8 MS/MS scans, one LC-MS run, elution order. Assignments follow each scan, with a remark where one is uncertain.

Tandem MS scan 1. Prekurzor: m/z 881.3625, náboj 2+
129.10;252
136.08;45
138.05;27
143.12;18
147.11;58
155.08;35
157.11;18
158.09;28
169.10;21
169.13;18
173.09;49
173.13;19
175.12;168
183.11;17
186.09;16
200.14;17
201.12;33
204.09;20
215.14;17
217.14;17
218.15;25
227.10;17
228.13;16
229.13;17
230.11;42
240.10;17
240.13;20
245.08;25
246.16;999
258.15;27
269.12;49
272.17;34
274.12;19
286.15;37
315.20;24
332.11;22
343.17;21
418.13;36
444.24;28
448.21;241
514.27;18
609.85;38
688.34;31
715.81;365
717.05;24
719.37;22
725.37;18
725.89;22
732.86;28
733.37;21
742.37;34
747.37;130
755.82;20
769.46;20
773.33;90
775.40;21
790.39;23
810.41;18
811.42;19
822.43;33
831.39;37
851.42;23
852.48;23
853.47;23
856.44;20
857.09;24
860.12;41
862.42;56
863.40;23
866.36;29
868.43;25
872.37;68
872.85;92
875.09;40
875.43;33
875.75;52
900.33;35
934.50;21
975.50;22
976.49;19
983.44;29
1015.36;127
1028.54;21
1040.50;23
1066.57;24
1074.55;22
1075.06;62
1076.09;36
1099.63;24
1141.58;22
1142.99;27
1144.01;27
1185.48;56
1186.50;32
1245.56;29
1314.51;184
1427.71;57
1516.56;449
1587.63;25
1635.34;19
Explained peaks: none
Top candidate: unassigned
Observed mass: 1760.710 Da

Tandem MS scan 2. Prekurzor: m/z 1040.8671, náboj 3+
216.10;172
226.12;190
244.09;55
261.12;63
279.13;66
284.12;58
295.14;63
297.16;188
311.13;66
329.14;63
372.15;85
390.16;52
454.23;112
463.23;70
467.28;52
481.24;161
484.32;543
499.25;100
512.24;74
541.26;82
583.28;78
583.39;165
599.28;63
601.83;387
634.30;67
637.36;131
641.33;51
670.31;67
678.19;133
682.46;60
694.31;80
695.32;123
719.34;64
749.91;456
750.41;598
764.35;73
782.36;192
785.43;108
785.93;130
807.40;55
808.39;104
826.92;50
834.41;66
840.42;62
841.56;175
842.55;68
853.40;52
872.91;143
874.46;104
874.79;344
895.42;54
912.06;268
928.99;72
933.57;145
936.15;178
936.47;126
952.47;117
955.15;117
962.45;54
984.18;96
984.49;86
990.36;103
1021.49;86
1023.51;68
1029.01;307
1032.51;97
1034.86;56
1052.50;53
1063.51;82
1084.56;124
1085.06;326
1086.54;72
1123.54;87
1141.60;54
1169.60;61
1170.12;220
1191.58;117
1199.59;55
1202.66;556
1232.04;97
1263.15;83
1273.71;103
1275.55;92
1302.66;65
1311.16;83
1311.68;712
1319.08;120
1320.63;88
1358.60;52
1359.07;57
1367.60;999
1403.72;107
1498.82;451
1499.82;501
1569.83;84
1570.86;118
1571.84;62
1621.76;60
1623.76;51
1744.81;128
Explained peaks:
484.32 → y4
583.39 → y5 +V
682.46 → y6 +V
933.57 → y8 +NH
467.28 → y8++
1202.66 → y11 +PGD
601.83 → y11++
1273.71 → y12 +A
637.36 → y12++
1499.82 → y14 +PQ[Deamidated]
750.41 → y14++
1570.86 → y15 +A
785.93 → y15++
928.99 → y18++ +SAQ
1085.06 → y21++ +SPQ
1141.60 → y22++ +I
1170.12 → y23++ +G
1263.15 → y25++ +GE
1311.68 → y26++ +P
1403.72 → y28++ +PS
955.15 → y29+++ +G
499.25 → b6
782.36 → b9 +PGE
952.47 → b11 +GI
1621.76 → b18
984.49 → y19-NH3++
1302.66 → y26-H2O++
297.16 → b4-H2O
481.24 → b6-H2O
764.35 → b9-H2O
1021.49 → b12-H2O
1034.86 → prec-H2O+++
216.10 → QS internal
226.12 → PQ internal
284.12 → PGE internal
454.23 → PGEGI internal
Top candidate: VASGPSPGEGISPQSAQAPQ[Deamidated]APGDNHVVPVLR
Chance of being right: 40%
Could also be: VASGPSPGEGISPQSAQ[Deamidated]APQAPGDNHVVPVLR (35%); VASGPSPGEGISPQ[Deamidated]SAQAPQAPGDNHVVPVLR (5%); another sequence or form (20%)
The peaks do not settle the modification site.
Observed mass: 3119.579 Da

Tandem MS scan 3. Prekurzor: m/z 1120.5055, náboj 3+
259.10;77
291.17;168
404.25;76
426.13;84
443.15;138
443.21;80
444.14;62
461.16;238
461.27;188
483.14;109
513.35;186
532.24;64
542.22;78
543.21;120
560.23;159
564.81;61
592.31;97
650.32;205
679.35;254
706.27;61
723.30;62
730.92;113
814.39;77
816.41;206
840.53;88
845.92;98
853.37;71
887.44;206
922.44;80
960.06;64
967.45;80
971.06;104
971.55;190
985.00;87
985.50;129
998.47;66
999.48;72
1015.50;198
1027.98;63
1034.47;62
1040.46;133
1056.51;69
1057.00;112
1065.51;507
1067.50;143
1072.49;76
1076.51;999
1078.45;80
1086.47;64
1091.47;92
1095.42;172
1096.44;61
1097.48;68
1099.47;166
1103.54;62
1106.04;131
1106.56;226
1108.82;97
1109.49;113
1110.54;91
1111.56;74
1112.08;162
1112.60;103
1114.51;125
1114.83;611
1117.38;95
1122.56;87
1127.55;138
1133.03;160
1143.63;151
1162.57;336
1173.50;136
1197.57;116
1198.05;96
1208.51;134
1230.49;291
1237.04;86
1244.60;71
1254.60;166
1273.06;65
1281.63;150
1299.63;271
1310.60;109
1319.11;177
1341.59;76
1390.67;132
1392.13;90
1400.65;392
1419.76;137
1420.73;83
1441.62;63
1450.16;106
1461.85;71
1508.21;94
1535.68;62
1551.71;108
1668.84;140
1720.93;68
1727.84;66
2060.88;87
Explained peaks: none
Top candidate: no reliable match
Observed mass: 3358.495 Da

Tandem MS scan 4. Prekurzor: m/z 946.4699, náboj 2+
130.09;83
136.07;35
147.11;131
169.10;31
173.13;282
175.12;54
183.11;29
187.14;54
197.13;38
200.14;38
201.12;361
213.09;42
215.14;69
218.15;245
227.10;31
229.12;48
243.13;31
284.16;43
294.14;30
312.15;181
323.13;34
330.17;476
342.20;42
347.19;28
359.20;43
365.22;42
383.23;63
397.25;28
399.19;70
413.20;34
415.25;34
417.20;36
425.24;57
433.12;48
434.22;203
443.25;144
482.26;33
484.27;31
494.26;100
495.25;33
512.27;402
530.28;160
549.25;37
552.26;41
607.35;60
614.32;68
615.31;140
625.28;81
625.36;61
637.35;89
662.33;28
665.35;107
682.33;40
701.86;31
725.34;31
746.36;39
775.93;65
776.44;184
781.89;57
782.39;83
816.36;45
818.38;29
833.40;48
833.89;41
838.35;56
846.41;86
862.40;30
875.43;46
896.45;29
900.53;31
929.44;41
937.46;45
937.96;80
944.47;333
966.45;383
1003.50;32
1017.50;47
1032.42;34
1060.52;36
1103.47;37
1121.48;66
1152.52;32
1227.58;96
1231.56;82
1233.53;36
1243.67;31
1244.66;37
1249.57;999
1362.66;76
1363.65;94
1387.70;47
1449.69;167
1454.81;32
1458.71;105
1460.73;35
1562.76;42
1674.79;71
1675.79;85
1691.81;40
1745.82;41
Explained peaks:
147.11 → y1 +K
218.15 → y2 +A
347.19 → y3 +E
434.22 → y4 +S
549.25 → y5 +D
662.33 → y6 +L
944.47 → y9 +PAN
1152.52 → y11 +AD[Cation:Na]
1249.57 → y12 +P
625.28 → y12++
1362.66 → y13 +I
1449.69 → y14 +S
725.34 → y14++
1562.76 → y15 +L
781.89 → y15++
1691.81 → y16 +E
846.41 → y16++
201.12 → b2 +TV
330.17 → b3 +E
443.25 → b4 +L
530.28 → b5 +S
1458.71 → b14
1674.79 → b16 +SE
1745.82 → b17 +A
130.09 → y1-NH3
200.14 → y2-H2O
417.20 → y4-NH3
1231.56 → y12-H2O
183.11 → b2-H2O
312.15 → b3-H2O
425.24 → b4-H2O
512.27 → b5-H2O
625.36 → b6-H2O
173.13 → a2
415.25 → a4
937.46 → prec-H2O++
937.96 → prec-NH3++
169.10 → PA internal
215.14 → EL-CO internal
229.12 → VE internal
243.13 → EL internal
342.20 → VEL internal
782.39 → y15++ iso1
1675.79 → b16 iso1
Top candidate: TVELSIPADPANLDSEAK, carrying a sodium ion in place of a proton (+21.982 Da) at an undetermined site
Chance of being right: 90%
Observed mass: 1890.925 Da

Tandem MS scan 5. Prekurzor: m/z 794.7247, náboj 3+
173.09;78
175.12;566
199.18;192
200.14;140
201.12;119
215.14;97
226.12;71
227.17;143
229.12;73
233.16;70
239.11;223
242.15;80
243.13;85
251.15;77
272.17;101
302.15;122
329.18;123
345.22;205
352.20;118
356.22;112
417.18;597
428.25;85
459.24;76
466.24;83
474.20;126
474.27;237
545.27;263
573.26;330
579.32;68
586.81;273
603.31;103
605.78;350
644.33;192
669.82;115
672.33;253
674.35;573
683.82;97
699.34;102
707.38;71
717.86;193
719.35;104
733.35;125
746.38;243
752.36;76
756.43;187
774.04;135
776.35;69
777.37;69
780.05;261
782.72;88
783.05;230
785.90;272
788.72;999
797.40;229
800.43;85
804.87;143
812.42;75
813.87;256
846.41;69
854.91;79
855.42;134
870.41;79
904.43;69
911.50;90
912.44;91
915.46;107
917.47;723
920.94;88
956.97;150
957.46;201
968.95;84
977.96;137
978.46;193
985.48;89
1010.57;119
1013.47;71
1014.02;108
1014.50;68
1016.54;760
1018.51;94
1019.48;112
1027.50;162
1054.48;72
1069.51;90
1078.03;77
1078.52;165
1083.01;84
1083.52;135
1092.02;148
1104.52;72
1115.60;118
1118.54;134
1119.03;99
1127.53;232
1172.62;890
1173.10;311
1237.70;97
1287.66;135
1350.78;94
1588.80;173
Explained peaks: none
Top candidate: unassigned
Observed mass: 2381.152 Da

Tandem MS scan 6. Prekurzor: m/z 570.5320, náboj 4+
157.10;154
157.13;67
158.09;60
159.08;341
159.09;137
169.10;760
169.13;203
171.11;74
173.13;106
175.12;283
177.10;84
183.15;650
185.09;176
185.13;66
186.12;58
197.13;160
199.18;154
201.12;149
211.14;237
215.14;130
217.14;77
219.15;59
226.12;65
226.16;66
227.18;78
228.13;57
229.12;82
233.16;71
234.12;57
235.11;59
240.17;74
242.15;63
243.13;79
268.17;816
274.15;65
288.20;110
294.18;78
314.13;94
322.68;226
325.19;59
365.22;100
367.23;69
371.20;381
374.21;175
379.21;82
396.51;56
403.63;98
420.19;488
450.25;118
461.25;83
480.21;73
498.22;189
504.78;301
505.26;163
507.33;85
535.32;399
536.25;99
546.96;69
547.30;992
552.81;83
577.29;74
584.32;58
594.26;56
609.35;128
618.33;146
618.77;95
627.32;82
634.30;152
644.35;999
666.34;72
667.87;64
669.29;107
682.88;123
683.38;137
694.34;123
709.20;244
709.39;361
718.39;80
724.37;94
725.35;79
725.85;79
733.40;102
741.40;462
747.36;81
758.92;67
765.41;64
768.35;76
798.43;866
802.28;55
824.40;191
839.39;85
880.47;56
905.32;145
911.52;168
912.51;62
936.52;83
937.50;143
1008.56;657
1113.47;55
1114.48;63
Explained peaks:
175.12 → y1 +R
379.21 → y3 +GF
450.25 → y4 +A
547.30 → y5 +P
274.15 → y5++
644.35 → y6 +P
322.68 → y6++
741.40 → y7 +P
371.20 → y7++
798.43 → y8 +G
911.52 → y9 +I
1008.56 → y10 +P
504.78 → y10++
159.08 → b2 +AS
709.20 → b7
905.32 → b9 +PV
158.09 → y1-NH3
627.32 → y6-NH3
228.13 → a3
226.12 → PAG internal
268.17 → VPA internal
365.22 → PAVP internal
367.23 → VVPA internal
535.32 → PAVPIG internal
Top candidate: ASPSPTDPVVPAVPIGPPPAGFR, carrying an iron(III) ion in place of three protons (+52.911 Da) at an undetermined site
Chance of being right: 90%
Observed mass: 2278.099 Da

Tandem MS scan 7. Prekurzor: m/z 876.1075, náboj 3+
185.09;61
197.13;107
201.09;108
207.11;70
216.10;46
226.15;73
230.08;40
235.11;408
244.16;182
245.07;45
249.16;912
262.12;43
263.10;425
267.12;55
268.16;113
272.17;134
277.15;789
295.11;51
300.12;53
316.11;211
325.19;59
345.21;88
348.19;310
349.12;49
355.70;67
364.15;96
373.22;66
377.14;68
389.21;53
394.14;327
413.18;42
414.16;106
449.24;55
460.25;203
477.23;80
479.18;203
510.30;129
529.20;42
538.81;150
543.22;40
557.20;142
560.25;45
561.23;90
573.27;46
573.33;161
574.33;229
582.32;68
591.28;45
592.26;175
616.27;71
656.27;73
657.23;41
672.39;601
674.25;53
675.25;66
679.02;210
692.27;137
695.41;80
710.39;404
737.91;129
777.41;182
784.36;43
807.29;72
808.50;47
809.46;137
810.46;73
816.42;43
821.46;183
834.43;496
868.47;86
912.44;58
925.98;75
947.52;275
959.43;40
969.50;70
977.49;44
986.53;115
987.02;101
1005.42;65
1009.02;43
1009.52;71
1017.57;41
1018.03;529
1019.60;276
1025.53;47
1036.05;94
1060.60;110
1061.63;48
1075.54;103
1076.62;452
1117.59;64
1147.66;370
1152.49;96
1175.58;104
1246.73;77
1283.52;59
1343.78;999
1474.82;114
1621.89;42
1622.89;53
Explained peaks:
272.17 → y2 +PR
373.22 → y3 +T
460.25 → y4 +S
573.33 → y5 +L
710.39 → y6 +H
355.70 → y6++
809.46 → y7 +V
1019.60 → y9 +PL
510.30 → y9++
1076.62 → y10 +G
538.81 → y10++
1147.66 → y11 +A
574.33 → y11++
1246.73 → y12 +V
1343.78 → y13 +P
672.39 → y13++
1474.82 → y14 +M
737.91 → y14++
1621.89 → y15 +F
868.47 → y16++ +N
925.98 → y17++ +N[Deamidated]
969.50 → y18++ +S
1018.03 → y19++ +P
1075.54 → y20++ +D
1175.58 → y22++ +AE
277.15 → b2 +IY
348.19 → b3 +A
477.23 → b4 +E
592.26 → b5 +D
1005.42 → b9
1152.49 → b10 +F
1283.52 → b11 +M
1009.02 → y19-H2O++
249.16 → a2
449.24 → a4
185.09 → PS internal
197.13 → PV internal
201.09 → AE internal
207.11 → YA-CO internal
230.08 → N[Deamidated]N internal
235.11 → YA internal
245.07 → ED internal
262.12 → NF internal
268.16 → PVA internal
300.12 → DPS internal
316.11 → AED internal
325.19 → PVAG internal
364.15 → YAE internal
377.14 → N[Deamidated]NF internal
414.16 → PSN[Deamidated]N internal
479.18 → YAED internal
561.23 → PSN[Deamidated]NF internal
692.27 → PSN[Deamidated]NFM internal
1009.52 → y19-H2O++ iso1
1622.89 → y15 iso1
Top candidate: IYAEDPSN[Deamidated]NFMPVAGPLVHLSTPR
Chance of being right: 90%
Could also be: IYAEDPSNN[Deamidated]FMPVAGPLVHLSTPR (10%)
The peaks do not settle the modification site.
Elemental formula: C118H180N30O36S
Monoisotopic mass: 2625.2897 Da
Error: +4.2 ppm
Intensity explained: 69%
Observed mass: 2625.301 Da

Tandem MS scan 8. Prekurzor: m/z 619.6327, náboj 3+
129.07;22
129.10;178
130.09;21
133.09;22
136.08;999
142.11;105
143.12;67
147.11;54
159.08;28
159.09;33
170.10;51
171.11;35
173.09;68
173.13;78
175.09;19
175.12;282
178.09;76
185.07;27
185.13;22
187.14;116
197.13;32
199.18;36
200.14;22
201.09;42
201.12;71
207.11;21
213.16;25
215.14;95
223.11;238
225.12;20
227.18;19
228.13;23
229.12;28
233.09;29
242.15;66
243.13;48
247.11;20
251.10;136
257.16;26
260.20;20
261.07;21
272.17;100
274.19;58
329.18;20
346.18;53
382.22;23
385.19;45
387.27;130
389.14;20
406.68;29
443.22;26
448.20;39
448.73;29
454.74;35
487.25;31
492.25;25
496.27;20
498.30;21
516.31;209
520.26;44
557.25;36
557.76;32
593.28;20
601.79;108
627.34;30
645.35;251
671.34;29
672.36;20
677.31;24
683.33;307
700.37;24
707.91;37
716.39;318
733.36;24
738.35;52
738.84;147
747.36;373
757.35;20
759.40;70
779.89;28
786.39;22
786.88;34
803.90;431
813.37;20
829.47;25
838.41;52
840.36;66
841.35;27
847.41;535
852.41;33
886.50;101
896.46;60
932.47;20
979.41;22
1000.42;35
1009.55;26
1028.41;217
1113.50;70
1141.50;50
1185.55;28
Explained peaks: none
Top candidate: unknown
Observed mass: 1855.876 Da

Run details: Species in the dataset: Homo sapiens and Mus musculus. Peptides were produced with trypsin as the protease. The instrument used was Q Exactive.